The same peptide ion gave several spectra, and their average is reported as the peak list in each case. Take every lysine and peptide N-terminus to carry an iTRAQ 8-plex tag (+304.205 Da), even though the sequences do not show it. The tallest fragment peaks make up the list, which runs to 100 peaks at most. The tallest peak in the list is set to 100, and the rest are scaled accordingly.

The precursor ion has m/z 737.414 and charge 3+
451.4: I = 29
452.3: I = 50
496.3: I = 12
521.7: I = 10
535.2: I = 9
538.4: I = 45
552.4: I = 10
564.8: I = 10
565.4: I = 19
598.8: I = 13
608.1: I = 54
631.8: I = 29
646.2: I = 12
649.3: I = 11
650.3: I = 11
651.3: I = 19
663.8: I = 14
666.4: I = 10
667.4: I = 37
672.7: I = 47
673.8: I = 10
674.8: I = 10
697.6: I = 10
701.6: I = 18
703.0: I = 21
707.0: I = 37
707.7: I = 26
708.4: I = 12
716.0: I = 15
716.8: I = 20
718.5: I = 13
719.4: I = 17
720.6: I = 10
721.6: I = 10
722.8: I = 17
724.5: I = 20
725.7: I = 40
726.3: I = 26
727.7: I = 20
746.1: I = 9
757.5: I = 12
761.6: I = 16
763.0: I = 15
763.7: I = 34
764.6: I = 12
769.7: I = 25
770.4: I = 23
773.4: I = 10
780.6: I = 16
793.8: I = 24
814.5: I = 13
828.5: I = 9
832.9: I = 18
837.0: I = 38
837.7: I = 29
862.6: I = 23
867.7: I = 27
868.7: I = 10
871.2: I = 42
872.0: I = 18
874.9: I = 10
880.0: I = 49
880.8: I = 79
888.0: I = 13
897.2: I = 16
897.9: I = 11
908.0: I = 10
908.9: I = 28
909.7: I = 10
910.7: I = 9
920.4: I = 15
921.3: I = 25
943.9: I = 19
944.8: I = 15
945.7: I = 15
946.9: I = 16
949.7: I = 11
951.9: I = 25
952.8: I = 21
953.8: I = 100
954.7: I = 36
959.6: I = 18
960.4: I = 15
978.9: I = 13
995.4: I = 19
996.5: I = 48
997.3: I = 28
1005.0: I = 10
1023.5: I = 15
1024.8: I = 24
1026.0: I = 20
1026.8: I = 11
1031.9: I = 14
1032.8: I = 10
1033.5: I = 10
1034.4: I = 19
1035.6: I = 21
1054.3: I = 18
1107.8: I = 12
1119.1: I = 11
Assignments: 451.4 y1, 538.4 y2, 667.4 y3, 780.6 y4, 867.7 y5, 996.5 y6, 724.5 y10^2, 880.0 y13^2, 452.3 b1, 862.6 b5, 949.7 b6, 608.1 b8^2, 672.7 b9^2, 837.0 b12^2, 880.8 b13^2, 707.0 b10-H2O^2, 763.7 b11-H2O^2 or b4, 868.7 y5 isotope
Peptide candidates:
- FPTLVSHQESLESK (99%)
PTMs: only the fixed ones
Formula: C85[13C]14H160N24[15N]2O30
Theoretical neutral mass: 2209.2204 Da

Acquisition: The sample analysed here came from Arabidopsis thaliana. Fragment ions were generated by CID. Expect fragment mass errors of up to 0.5 m/z.